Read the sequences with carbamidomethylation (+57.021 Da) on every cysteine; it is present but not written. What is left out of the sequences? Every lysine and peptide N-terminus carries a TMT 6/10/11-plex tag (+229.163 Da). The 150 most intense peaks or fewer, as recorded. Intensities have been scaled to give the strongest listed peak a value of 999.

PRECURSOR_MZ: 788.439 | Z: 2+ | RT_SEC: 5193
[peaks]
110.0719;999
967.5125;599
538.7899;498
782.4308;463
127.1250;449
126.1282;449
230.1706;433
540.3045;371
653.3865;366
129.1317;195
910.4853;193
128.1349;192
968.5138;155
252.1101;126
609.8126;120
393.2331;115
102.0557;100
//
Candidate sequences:
1. YFIEQGHNILL (very high)
PTMs: only the fixed ones
Theoretical neutral mass: 1574.8660 Da
Explained intensity: 91%
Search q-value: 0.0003
Observed mass: 1574.863 Da
Specificity: one end was not made by the enzyme
Residues whose order the peaks leave open: H7-N8
Explained peaks: {"102.0557": "immonium E", "110.0719": "immonium H", "126.1282": "reporter", "127.1250": "reporter", "128.1349": "reporter", "129.1317": "reporter", "230.1706": "cleaved tag", "252.1101": "internal HN", "393.2331": "b1", "540.3045": "b2", "609.8126": "b8++", "653.3865": "b3", "782.4308": "b4", "910.4853": "b5", "967.5125": "b6", "968.5138": "b6 isotope"}

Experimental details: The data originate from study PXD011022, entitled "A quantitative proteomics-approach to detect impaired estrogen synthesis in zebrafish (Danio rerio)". Sample species: Danio rerio. Sample conditions: material: liver; time: 21 days exposure. The digestion used trypsin. Measured on Q Exactive.